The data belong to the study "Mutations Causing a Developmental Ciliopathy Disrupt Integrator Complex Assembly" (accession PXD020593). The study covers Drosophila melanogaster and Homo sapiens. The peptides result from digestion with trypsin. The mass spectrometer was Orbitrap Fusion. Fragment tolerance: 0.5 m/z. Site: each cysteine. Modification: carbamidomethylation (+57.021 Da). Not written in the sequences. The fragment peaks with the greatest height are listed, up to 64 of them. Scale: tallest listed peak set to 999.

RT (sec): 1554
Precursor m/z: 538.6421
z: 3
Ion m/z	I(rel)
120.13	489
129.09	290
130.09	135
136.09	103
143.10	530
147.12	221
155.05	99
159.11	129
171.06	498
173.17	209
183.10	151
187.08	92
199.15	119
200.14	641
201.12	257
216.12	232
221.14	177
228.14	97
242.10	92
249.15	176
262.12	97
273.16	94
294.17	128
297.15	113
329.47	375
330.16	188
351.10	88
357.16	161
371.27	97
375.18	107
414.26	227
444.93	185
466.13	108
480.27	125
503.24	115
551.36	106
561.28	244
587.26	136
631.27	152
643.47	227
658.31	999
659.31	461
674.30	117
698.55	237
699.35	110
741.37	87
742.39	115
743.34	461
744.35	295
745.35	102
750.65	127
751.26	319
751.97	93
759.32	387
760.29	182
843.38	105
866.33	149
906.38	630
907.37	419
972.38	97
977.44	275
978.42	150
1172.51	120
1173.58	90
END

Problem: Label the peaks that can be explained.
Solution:
- 147.12: y1 +K
- 262.12: y2 +D
- 375.18: y3 +L
- 503.24: y4 +K
- 631.27: y5 +Q
- 843.38: y7 +VI
- 972.38: y8 +E
- 551.36: y9 2+ +E
- 1172.51: y10 +A
- 587.26: y10 2+
- 643.47: y11 2+ +L
- 751.26: y13 2+ +SQ
- 129.09: y1-H2O
- 357.16: y3-H2O
- 183.10: b2-H2O
- 173.17: a2
- 1173.58: y10 isotope

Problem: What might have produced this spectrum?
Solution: ISQLAEEVIQKLDK
Match probability: 0.99